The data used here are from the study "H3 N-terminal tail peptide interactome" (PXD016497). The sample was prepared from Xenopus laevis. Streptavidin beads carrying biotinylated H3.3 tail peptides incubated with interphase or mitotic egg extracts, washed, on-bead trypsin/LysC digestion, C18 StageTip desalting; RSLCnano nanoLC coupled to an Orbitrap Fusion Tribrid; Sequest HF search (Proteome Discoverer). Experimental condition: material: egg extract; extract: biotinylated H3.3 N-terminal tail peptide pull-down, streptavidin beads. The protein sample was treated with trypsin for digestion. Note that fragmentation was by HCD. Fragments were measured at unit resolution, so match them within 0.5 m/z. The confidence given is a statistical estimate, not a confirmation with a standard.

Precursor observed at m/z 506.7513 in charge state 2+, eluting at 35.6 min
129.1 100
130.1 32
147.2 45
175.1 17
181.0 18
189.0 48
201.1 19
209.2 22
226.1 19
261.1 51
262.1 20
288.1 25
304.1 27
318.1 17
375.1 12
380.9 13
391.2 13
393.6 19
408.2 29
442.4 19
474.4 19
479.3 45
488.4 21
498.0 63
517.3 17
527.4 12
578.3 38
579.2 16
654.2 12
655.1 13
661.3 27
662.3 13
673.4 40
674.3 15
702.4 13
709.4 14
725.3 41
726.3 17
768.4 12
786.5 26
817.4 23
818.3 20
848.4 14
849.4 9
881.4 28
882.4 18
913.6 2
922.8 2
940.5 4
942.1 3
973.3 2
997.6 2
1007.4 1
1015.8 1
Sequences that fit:
* MGVM[+15.9949]VAFNK (99%)
Formula: C44H73N11O12S2
Calculated mass: 1011.4882 Da
Share of listed intensity explained: 49%
Bonds covered: 8 of 8
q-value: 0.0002
Protein: acetyl-CoA carboxylase (LOC108715603, A0A1L8HZX3)
Taxon: Xenopus laevis
Stretches of unproven order: none
Fragment assignments: 129.1 [y(1)-H2O], 147.2 [y(1)], 189.0 [b(2)], 261.1 [y(2)], 288.1 [b(3)], 391.2 [y(3)-NH3], 408.2 [y(3)], 479.3 [y(4)], 498.0 [precursor-H2O 2+], 578.3 [y(5)], 579.2 [y(5) isotope], 725.3 [y(6)], 726.3 [y(6) isotope], 881.4 [y(8)], 882.4 [y(8) isotope]